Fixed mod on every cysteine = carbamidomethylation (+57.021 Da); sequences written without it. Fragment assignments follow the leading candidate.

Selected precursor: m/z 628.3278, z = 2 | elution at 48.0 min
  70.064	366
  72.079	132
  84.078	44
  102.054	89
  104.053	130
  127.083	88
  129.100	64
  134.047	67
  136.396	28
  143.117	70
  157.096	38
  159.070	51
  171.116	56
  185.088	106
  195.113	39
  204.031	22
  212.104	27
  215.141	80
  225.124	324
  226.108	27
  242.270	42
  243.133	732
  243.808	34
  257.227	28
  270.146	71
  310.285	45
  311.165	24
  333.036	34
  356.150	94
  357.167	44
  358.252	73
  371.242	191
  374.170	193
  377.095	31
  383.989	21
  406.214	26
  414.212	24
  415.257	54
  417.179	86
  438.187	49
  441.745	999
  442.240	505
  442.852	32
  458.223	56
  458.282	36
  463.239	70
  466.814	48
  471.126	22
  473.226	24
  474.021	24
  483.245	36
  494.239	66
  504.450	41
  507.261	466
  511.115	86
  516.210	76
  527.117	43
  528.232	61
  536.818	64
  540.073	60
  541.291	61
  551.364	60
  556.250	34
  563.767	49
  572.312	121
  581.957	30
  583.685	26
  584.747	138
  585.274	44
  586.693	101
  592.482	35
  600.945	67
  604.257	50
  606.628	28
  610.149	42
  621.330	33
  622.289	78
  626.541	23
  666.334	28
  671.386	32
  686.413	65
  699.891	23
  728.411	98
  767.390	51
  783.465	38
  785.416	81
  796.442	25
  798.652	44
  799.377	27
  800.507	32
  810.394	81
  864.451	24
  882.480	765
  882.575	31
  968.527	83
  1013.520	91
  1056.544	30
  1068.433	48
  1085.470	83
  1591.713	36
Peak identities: 371.242 [y3], 572.312 [y5], 671.386 [y6], 728.411 [y7], 785.416 [y8], 882.480 [y9], 441.745 [y9 2+], 1013.520 [y10], 507.261 [y10 2+], 243.133 [b2], 374.170 [b3], 585.274 [b6], 864.451 [y9-H2O], 225.124 [b2-H2O], 666.334 [b7-H2O], 102.054 [a1], 215.141 [a2], 157.096 [int(GV)], 212.104 [int(PGG)], 70.064 [immonium P], 72.079 [immonium V], 104.053 [immonium M]
Sequence: ELMPGGVNSPVR
Probability: 99%
Could also be: nothing close
Formula: C53H90N16O17S
Theoretical neutral mass: 1254.6391 Da
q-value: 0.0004
Measured neutral mass: 1254.641 Da
Residues whose order the peaks leave open: E1-L2, N8-S9, P10-R12

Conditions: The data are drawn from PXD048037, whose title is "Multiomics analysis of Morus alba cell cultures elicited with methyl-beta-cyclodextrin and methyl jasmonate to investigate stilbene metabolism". Organism(s): Morus alba. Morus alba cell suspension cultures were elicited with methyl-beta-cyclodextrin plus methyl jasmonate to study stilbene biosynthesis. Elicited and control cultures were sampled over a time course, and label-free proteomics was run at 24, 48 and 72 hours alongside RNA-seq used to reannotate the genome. The sample: material: suspension culture cells; extract: total protein, phenol extraction, tryptic digest. The proteins underwent trypsin digestion. Setup: 6550 iFunnel Q-TOF LC/MS, CID.